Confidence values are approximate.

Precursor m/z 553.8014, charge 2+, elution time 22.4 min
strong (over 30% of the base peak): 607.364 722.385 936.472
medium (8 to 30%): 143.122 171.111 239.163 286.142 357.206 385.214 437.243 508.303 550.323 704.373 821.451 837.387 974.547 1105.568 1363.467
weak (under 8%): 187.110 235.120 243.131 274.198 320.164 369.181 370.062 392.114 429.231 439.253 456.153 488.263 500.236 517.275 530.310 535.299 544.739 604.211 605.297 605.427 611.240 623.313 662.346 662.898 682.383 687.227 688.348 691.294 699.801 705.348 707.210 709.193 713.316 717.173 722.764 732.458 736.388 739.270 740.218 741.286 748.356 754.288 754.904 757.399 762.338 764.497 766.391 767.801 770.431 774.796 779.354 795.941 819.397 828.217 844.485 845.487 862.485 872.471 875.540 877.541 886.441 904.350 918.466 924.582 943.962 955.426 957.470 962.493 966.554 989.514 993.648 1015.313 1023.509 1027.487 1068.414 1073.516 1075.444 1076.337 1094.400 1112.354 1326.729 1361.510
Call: GLDVDGIYRV
Match probability: 90%
Not ruled out: GLPGPKGDVGPN-(amid) - 5%
The evidence is split between these peptides.
Modified residues: none
Formula: C49H79N13O16
Calculated mass: 1105.5768 Da
Matched intensity: 48%
Cleavages seen: 8 of 9
Order taken from the database: G1-L2
Fragment assignments for the leading candidate: y6 (722.385), y8 (936.472), y5 (607.364), y7 (821.451), b3 (286.142), y3 (437.243), a2 (143.122), b2 (171.111), b4 (385.214), y6-H2O (704.373), y4 (550.323), b5 (500.236), b9 (989.514), y6-NH3 (705.348), y8-H2O (918.466), y2 (274.198)

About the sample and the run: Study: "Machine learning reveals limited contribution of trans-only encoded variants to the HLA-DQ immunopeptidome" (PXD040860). Species: Homo sapiens. Experimental condition: run type: fraction series; strain: IHW09093; material: HLA-homozygous B lymphoblastoid cells; medium: RPMI with 15% fetal bovine serum and sodium pyruvate; extract: HLA-DQ-bound peptides (SPVL3 antibody affinity eluate); fraction: RP-HPLC fraction 22. Prep note: protease digestion skipped. The data come from TripleTOF 5600.